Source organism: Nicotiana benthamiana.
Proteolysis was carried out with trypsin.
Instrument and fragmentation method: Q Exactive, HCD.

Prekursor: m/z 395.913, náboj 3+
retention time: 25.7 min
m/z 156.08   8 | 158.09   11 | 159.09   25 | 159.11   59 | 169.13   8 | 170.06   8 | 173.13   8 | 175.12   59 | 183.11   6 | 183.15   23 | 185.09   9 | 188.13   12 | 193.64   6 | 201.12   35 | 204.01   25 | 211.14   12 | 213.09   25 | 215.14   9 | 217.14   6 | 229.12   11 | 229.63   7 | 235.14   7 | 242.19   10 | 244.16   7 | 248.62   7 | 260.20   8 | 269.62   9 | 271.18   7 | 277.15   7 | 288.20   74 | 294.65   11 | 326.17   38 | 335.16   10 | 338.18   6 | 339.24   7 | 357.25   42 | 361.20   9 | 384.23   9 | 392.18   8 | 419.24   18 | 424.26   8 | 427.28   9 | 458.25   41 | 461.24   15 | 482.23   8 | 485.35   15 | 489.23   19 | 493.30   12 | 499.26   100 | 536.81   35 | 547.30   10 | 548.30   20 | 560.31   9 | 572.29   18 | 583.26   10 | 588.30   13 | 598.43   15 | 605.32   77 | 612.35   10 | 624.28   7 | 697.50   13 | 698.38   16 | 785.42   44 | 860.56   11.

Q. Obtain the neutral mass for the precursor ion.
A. 1184.717 Da. Working: subtract the proton mass 1.00728 from the m/z, then multiply by 3.

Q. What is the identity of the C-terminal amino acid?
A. Lysine (K).

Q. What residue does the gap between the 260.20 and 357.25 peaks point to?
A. The match is proline (P): gap 97.05, residue mass 97.05.

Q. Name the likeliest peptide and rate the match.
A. PDLYVLKPIK
Match confidence: near certain
Also possible: none in contention

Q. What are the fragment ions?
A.
185.09,a2
213.09,b2
242.19,y2-18
260.20,y2
326.17,b3
339.24,y3-18
357.25,y3
461.24,a4
485.35,y4
489.23,b4
560.31,a5
588.30,b5
598.43,y5
697.50,y6
860.56,y7

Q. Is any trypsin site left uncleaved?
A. Missed cleavages: none.

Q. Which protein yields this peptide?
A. Calreticulin (LOC104234366, A0A1U7XIC5, Nicotiana sylvestris), residues 318 to 327 (not unique: other genes encoding it, 7).

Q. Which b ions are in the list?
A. b2, b3, b4 and b5.

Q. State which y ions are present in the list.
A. y2, y3, y4, y5, y6 and y7.